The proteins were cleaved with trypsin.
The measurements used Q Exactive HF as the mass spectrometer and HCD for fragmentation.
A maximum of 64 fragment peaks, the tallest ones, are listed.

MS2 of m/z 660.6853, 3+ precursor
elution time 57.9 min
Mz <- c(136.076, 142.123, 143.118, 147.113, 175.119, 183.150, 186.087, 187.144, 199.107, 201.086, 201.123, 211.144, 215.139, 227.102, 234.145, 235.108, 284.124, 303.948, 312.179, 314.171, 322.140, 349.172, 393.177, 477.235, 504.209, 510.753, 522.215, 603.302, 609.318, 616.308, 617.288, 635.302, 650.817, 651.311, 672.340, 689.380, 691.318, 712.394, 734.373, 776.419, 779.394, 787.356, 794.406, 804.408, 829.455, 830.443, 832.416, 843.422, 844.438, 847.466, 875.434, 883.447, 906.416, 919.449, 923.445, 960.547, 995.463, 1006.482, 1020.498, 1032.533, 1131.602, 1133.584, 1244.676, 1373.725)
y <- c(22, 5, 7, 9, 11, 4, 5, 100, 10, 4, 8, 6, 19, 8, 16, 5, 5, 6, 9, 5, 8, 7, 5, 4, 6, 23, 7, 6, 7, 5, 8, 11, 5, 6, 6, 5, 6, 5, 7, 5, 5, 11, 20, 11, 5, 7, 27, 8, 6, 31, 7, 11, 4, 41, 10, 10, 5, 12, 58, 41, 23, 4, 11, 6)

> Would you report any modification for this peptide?
None to report.

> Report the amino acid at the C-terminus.
That is lysine (K).

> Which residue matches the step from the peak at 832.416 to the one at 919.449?
Gap of 87.033 observed, consistent with residue mass 87.032 for serine (S).

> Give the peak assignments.
147.113 [y_1] | 832.416 [y_7] | 919.449 [y_8] | 1032.533 [y_9] | 1131.602 [y_10] | 1244.676 [y_11] | 1373.725 [y_12] | 804.408 [y_14++] | 883.447 [y_16++] | 215.139 [b_2] | 187.144 [a_2] | 201.086 [internal AE] | 201.123 [internal IS] | 235.108 [internal AY] | 314.171 [internal AEL] | 322.140 [internal SAY] | 393.177 [internal SAYA] | 477.235 [internal YAEL] | 136.076 [imm(Y)]

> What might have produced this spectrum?
TISAYAELVISPSERTDK (confidence 90%)
Likely co-fragmented peptide: YKVLNASAIPEGQFIDSK (3+), giving 234.145 [y_2] | 349.172 [y_3] | 794.406 [y_7] | 847.466 [b_8] | 923.445 [y_8] | 960.547 [b_9] | 1020.498 [y_9] | 1133.584 [y_10]